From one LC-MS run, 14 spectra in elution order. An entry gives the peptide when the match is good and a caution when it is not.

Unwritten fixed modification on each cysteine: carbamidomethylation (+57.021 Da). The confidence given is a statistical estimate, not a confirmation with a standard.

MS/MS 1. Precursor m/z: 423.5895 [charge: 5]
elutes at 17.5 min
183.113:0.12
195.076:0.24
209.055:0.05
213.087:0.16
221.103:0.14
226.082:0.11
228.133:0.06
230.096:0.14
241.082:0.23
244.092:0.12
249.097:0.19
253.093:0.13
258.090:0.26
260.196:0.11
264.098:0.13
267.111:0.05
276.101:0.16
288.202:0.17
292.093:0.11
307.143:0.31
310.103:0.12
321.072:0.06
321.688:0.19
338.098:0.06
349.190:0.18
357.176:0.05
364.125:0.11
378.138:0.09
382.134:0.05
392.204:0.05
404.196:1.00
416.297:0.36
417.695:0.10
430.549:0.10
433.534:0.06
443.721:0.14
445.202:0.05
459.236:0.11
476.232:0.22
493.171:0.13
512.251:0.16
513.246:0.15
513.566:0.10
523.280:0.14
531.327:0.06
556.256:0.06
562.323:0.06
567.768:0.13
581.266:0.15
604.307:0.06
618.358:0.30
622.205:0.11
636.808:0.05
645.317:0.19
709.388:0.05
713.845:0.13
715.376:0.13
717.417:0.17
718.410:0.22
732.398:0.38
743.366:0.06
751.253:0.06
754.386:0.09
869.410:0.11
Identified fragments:
ion	m/z
y2	307.143
y8+++	349.190
internal EHD-H2O	364.125
internal EHD	382.134
y9+++	392.204
y3	404.196
y10+++	430.549
y11+++	476.232
y8++	523.280
y10-NH3++	636.808
y10++	645.317
y11++	713.845
Top hit: GNEEEEHDETRLRDPCK [80%]

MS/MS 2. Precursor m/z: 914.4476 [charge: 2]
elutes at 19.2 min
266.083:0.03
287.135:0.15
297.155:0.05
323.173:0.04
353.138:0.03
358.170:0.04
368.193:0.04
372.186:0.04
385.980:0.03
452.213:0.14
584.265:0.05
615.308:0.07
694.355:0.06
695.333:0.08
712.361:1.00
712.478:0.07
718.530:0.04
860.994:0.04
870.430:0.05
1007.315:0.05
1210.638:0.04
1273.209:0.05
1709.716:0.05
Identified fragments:
ion	m/z
internal ASQ	287.135
b4-H2O	297.155
internal PPQ	323.173
internal AASQ	358.170
b5-H2O	368.193
y3-H2O	372.186
internal PPQE	452.213
y5	615.308
y6-H2O	694.355
y6-NH3	695.333
y6	712.361
y8	870.430
Top hit: SAVGAASGAASQGTPPQENK [60%]

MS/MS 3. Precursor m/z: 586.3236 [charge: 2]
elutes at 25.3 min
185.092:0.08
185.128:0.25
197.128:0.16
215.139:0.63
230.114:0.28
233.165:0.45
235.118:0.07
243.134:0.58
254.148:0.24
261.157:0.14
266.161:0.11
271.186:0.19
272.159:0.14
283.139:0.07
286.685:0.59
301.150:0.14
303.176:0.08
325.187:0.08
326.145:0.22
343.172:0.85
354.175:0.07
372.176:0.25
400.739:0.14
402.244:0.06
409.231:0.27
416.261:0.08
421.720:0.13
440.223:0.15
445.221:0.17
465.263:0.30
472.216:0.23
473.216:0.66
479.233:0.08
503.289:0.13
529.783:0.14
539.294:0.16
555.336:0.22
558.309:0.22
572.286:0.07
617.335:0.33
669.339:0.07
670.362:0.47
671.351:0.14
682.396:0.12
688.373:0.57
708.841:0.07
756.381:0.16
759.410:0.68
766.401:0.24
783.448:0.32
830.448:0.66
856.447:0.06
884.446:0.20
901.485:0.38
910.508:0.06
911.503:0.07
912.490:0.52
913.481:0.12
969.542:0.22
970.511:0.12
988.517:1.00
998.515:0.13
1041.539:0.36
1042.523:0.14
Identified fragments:
ion	m/z
a2	215.139
b2	243.134
y4++	286.685
b3	372.176
y6++	400.739
y3	416.261
y7++	465.263
y8++	529.783
y4-NH3	555.336
y5-NH3	670.362
b6	756.381
y6-NH3	783.448
a7	856.447
b7	884.446
y7-H2O	911.503
y7-NH3	912.490
y8-NH3	1041.539
Top hit: LEEIDRQIR [90%]
Precursor mass error: -2.6 ppm
Bonds covered: 6 of 8
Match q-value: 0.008
Species: Leishmania mexicana
Probably mixed in: RADPVFDDNYRPHR, charge 3, m/z 586.62; its peaks: b3 343.172, y3 409.231, b4 440.223, b5 539.294

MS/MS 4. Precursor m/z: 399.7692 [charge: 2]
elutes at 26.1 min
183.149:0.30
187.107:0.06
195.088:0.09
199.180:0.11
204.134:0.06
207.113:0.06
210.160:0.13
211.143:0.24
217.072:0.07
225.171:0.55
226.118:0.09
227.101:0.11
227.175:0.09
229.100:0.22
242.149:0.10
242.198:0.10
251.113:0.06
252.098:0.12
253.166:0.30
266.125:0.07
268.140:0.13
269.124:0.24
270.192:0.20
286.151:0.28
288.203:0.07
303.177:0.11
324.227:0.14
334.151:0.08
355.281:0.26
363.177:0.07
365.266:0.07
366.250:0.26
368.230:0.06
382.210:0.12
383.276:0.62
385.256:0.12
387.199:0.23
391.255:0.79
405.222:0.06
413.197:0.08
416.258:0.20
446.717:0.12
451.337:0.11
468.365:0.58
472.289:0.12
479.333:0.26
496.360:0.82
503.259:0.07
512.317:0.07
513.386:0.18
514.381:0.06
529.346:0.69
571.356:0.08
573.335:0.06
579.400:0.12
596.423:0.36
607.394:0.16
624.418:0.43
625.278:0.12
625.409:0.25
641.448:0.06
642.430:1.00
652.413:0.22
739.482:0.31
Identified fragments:
ion	m/z
internal AAV	242.149
a2	242.198
b2-NH3	253.166
b2	270.192
y2	288.203
precursor-NH3++	391.255
y5-NH3	512.317
y5	529.346
a6	596.423
b6-NH3	607.394
b6	624.418
y6-NH3	625.409
y6	642.430
Top hit: RIAAVLR [35%]

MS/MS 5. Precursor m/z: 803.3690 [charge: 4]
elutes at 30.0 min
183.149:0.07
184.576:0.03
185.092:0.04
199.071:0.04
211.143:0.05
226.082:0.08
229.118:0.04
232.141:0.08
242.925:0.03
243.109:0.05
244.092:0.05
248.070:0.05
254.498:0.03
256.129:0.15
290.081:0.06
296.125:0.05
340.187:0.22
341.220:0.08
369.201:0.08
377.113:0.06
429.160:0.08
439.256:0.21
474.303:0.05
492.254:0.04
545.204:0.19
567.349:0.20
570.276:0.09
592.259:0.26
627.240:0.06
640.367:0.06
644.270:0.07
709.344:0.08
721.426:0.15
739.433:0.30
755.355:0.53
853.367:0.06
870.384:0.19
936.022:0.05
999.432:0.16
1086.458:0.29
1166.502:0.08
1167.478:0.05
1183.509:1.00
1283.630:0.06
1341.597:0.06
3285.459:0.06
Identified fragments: none
Top hit: no confident match

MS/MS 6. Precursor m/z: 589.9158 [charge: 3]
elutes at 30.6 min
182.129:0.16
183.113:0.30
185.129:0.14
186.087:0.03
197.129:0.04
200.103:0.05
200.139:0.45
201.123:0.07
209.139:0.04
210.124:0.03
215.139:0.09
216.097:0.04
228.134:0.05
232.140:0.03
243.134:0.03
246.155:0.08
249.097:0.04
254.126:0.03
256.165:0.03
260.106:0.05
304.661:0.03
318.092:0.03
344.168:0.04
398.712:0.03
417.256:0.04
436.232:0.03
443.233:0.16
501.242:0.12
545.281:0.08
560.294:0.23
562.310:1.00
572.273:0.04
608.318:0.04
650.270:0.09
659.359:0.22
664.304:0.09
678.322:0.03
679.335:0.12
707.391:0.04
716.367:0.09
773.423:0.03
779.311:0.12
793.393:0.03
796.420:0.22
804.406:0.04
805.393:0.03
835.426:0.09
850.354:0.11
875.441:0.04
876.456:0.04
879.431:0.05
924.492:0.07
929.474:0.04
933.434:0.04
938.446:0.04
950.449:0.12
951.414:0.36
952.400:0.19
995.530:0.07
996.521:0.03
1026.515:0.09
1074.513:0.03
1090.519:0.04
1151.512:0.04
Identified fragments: none
Top hit: no peptide assigned

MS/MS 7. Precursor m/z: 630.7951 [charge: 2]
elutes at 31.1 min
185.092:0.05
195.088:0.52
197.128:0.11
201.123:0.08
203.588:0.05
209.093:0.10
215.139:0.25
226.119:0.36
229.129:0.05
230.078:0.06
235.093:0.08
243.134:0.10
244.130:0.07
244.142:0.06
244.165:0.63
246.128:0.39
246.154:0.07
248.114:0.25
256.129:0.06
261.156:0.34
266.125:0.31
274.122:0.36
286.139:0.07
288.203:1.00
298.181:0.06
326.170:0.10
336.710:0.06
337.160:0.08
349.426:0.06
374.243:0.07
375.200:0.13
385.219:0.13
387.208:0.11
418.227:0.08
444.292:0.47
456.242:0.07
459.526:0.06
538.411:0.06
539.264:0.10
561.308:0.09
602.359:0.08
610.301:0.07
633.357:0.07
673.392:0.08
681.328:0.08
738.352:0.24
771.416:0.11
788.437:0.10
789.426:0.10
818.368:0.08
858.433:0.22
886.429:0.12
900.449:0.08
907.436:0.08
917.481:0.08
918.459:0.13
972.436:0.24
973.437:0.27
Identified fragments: none
Top hit: no peptide assigned
A peptide near this m/z would explain some peaks: HGAATTAAGFLNK, charge 2, m/z 629.83; its peaks: b2 195.088, y2 261.156, b3 266.125, b4 337.160, y3 374.243, b8 681.328, b9 738.352

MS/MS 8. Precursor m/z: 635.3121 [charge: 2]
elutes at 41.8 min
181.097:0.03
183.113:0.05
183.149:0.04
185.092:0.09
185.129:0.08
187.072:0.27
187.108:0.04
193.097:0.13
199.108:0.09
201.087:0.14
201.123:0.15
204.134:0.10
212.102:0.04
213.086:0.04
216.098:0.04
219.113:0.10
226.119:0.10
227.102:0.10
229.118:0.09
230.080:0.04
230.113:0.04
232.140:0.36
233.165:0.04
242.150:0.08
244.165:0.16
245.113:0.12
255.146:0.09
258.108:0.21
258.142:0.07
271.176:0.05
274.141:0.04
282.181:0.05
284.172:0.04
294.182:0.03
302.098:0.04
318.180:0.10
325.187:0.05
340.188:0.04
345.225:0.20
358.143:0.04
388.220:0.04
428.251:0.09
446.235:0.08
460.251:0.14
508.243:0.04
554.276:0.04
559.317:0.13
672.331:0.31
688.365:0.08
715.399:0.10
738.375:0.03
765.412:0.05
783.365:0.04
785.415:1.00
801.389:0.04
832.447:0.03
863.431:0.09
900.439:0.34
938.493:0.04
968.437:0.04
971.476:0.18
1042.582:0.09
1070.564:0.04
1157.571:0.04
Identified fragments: none
Top hit: unknown
A peptide near this m/z would explain some peaks: ISVAVEPDDGLR, charge 2, m/z 635.84; its peaks: b2 201.123, y3 345.225, y4 460.251, y6 672.331, y8 900.439, y9 971.476

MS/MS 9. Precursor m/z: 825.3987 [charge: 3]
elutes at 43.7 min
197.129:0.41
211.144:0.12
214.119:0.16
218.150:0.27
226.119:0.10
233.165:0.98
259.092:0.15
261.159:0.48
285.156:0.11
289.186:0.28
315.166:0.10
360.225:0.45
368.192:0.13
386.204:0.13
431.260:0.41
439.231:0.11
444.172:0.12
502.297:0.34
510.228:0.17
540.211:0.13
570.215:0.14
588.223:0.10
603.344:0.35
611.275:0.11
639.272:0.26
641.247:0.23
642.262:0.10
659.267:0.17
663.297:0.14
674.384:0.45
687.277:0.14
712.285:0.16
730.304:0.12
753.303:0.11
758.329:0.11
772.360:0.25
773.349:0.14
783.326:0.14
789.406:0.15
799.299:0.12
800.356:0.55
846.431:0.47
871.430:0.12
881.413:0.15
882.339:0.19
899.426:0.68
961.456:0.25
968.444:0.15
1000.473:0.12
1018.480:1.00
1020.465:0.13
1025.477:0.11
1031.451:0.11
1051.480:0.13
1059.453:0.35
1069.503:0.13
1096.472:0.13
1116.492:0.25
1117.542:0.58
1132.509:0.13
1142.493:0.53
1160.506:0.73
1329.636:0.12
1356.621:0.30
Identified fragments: none
Top hit: no peptide assigned

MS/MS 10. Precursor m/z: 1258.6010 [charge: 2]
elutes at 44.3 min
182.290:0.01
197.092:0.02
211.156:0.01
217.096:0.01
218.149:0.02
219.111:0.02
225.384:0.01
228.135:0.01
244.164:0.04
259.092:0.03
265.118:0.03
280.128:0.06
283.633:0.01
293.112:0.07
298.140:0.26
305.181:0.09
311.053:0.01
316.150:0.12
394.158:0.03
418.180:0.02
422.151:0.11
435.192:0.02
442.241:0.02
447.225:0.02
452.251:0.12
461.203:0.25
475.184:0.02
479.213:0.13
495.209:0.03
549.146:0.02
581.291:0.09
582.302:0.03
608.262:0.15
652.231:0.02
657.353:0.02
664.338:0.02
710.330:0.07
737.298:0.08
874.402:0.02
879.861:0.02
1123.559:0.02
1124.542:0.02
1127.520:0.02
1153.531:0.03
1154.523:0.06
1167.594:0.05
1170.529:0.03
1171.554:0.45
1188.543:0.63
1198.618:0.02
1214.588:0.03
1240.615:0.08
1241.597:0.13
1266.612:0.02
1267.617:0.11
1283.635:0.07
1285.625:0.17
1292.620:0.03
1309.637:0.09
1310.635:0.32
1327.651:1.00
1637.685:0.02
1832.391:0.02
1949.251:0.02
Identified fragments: none
Top hit: no reliable match

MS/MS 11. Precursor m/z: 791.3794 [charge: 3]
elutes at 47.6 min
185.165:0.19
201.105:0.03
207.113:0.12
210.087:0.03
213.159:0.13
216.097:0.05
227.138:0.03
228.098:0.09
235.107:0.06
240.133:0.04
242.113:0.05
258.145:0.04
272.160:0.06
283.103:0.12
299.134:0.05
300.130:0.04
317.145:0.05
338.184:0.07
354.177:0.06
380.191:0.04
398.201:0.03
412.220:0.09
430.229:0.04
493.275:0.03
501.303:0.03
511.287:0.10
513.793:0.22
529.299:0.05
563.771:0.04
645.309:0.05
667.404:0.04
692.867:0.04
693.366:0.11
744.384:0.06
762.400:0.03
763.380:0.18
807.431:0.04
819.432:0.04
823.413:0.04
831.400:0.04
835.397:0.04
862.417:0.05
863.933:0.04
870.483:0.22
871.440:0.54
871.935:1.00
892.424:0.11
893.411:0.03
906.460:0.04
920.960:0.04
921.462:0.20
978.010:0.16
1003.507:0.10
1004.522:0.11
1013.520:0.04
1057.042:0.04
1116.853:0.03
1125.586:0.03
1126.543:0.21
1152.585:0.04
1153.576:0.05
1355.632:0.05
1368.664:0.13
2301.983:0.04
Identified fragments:
ion	m/z
b3-NH3	283.103
b3	300.130
y10++	563.771
y7	835.397
y8	892.424
y10	1126.543
y13	1355.632
Top hit: QGNVVGDSFISAAPHGPQNSFSR [60%]

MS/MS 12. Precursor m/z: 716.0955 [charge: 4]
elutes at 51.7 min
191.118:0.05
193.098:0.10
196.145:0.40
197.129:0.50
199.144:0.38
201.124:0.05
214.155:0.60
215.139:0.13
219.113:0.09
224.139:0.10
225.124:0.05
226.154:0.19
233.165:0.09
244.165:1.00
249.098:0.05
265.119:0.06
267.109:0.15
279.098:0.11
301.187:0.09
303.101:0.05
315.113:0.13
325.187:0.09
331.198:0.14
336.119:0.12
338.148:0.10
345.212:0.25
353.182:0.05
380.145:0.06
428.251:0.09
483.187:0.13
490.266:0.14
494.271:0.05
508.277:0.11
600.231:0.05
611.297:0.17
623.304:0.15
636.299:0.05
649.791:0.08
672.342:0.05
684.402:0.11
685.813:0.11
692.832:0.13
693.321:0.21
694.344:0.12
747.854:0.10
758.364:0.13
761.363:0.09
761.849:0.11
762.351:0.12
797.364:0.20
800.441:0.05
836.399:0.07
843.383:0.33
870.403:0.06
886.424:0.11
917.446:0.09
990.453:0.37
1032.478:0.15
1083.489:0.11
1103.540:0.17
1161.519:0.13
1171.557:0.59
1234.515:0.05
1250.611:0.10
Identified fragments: none
Top hit: unidentified

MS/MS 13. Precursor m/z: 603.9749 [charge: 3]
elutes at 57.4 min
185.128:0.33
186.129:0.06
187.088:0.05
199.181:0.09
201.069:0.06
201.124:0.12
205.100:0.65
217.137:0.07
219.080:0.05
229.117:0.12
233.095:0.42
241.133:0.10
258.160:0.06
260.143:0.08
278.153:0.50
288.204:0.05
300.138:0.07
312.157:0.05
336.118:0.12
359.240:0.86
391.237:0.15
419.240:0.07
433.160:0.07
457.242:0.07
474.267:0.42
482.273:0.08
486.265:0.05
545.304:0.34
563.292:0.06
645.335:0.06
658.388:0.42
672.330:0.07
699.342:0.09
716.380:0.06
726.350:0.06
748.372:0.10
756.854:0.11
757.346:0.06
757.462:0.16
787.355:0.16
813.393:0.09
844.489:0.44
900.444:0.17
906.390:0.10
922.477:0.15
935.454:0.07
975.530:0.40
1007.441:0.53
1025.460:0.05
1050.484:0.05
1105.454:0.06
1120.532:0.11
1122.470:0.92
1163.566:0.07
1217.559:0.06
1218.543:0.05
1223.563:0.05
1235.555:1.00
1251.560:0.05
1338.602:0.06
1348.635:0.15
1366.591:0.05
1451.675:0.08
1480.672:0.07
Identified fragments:
ion	m/z
b2	185.128
b2 M+1	186.129
y2-H2O	260.143
y2	278.153
y3	391.237
y5	563.292
y12++	699.342
y6	726.350
y13++	756.854
y14++	813.393
Top hit: ALIDTLRDGEYGDIMK [90%]
Precursor mass error: +2.8 ppm
Bonds covered: 7 of 15
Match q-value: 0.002
Species: Leishmania mexicana

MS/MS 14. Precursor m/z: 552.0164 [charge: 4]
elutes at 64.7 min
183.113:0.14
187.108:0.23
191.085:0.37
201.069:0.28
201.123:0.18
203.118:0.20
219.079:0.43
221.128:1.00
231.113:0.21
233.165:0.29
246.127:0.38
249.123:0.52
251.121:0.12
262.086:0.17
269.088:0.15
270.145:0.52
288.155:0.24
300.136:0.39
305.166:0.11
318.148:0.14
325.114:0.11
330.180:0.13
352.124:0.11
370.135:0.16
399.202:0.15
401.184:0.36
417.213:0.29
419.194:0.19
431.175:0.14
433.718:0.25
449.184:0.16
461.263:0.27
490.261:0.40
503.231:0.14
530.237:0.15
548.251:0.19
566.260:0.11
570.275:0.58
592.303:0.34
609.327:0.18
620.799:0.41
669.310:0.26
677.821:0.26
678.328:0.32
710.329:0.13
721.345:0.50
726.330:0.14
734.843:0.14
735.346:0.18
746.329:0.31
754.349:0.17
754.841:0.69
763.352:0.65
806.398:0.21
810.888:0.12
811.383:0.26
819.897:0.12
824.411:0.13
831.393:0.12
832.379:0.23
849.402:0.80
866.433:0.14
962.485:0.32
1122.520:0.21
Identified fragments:
ion	m/z
internal VT-H2O	183.113
internal SV	187.108
a2	191.085
b2-H2O	201.069
internal VT	201.123
b2	219.079
internal TF-CO	221.128
internal TF-H2O	231.113
internal TF	249.123
internal TC	262.086
internal SVT-H2O	270.145
internal SVT	288.155
b3-H2O	300.136
y4++	305.166
b3	318.148
b4-H2O	401.184
b4	419.194
y6++	433.718
y3-NH3	461.263
y7++	490.261
internal TCIQ	503.231
b5-H2O	548.251
b5	566.260
y8++	570.275
y4-NH3	592.303
y4	609.327
y9++	620.799
y10-NH3++	669.310
y10++	677.821
y10++ M+1	678.328
y5-NH3	721.345
y11-NH3++	726.330
y11++	734.843
precursor+++	735.346
y12-H2O++	754.349
y12-NH3++	754.841
y12++	763.352
y13-H2O++	810.888
y13-NH3++	811.383
y13++	819.897
y6-NH3	849.402
y6	866.433
y7-NH3	962.485
y8-NH3	1122.520
Top hit: MSVTFIGNNTCIQEMFRR picked at isotope +1 [90%]
Bonds covered: 12 of 17

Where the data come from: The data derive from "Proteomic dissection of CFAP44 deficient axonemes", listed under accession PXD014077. Sample organism: Leishmania mexicana MHOM/GT/2001/U1103. Experimental condition: strain: MHOM/GT/2001/U1103 Cas9 T7; material: flagellar skeletons (axonemes) of promastigotes; genotype: parental (Cas9 T7); extract: detergent- and salt-insoluble flagellar skeleton fraction. Proteolysis was carried out with trypsin. How were the spectra acquired? On Q Exactive, using HCD.